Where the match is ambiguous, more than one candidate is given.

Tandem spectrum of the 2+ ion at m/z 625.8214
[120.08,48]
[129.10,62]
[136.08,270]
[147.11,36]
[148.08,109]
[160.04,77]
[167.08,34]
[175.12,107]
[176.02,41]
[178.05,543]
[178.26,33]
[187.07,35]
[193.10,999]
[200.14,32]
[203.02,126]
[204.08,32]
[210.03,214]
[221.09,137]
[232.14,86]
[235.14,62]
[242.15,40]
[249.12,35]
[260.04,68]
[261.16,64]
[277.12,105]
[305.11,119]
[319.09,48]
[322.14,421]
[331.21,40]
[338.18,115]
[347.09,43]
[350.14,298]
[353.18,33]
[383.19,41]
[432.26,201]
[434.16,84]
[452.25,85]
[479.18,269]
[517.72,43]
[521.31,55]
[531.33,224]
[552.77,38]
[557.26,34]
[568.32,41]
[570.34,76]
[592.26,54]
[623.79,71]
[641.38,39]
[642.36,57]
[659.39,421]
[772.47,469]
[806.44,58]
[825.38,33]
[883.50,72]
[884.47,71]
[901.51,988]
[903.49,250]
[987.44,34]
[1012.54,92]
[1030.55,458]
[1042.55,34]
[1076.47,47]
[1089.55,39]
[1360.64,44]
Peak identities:
| m/z | ion |
|---|---|
| 136.08 | imm(Y) |
| 175.12 | y1 |
| 193.10 | a1 |
| 221.09 | b1 |
| 232.14 | y2 |
| 242.15 | internal LQ |
| 322.14 | a2 |
| 331.21 | y3 |
| 350.14 | b2 |
| 432.26 | y4 |
| 479.18 | b3 |
| 531.33 | y5 |
| 592.26 | b4 |
| 641.38 | y6-H2O |
| 642.36 | y6-NH3 |
| 659.39 | y6 |
| 772.47 | y7 |
| 883.50 | y8-H2O |
| 901.51 | y8 |
| 1012.54 | y9-H2O |
| 1030.55 | y9 |
Suggested sequence: (cam)-YEELQVTVGR
Assignment confidence: very likely, 85%
Not ruled out: another sequence or form, long shot, 15%
PTMs: carbamidomethylation on the N-terminus | Formula: C54H87N15O19 | Error: -1.6 ppm | Intensity explained: 64% | Cleavages seen: 9 of 9 | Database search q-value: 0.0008 | Source protein: Keratin, type II cytoskeletal 2 epidermal (KRT2, P35908) | Protein positions: 375-384 | Protein's organism: Homo sapiens | Residues the ladder does not order: none

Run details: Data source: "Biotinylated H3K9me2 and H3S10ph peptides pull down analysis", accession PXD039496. The sample material stems from Mus musculus. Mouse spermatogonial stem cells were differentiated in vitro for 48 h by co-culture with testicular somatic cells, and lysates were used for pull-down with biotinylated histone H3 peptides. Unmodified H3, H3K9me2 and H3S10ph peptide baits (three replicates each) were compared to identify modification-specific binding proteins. Recorded for this sample: strain: EGFP-SSC cell line; material: spermatogonial stem cell lysate; treatment: H3S10ph peptide bait; time: 48 h differentiation co-culture; extract: biotin-streptavidin peptide pull-down, on-bead digest. The protein sample was treated with trypsin for digestion. Run on Orbitrap Fusion Lumos. Fragment m/z values are singly charged equivalents where a charge could be assigned, and as recorded otherwise.